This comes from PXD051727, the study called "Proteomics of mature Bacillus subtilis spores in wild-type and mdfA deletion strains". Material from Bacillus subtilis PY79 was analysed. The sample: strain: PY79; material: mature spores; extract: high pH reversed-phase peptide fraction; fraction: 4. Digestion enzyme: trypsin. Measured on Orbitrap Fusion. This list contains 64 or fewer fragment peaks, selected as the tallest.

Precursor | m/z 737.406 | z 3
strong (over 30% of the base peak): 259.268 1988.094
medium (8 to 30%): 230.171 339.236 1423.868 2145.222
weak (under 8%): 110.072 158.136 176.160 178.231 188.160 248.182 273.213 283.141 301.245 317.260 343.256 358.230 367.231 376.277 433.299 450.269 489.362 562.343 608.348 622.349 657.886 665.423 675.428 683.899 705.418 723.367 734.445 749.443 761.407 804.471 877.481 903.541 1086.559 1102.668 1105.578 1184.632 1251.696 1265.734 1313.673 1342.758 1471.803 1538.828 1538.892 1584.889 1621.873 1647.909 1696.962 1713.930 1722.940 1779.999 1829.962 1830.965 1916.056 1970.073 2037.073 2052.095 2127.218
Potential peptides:
* [+229.1629]-HM[+15.9949]GTDYK[+229.1629]VEIEGK[+229.1629], probability 0.99
PTMs: a TMT 6/10/11-plex tag on the N-terminus, oxidation on M2, a TMT 6/10/11-plex tag on K7 and a TMT 6/10/11-plex tag on K13
Formula: C89[13C]12H163N20[15N]3O29S
Monoisotopic mass: 2209.2021 Da
Matched intensity: 35%
Bonds covered: 10 of 12
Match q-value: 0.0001
Protein: Chaperone protein DnaK (dnaK, P17820)
Position in protein: 70-82
Species: Bacillus subtilis
Ions assigned: 110.07 imm. H; 230.17 whole tag; 339.24 a1; 367.23 b1; 376.28 y1; 433.30 y2; 450.27 b2-CH4SO; 562.34 y3; 675.43 y4; 723.37 b5-CH4SO; 804.47 y5; 903.54 y6; 1342.76 b8-CH4SO; 1423.87 y8; 1471.80 b9-CH4SO; 1538.89 y9; 1584.89 b10-CH4SO; 1696.96 y11; 1713.93 b11-CH4SO; 1780.00 y12-CH4SO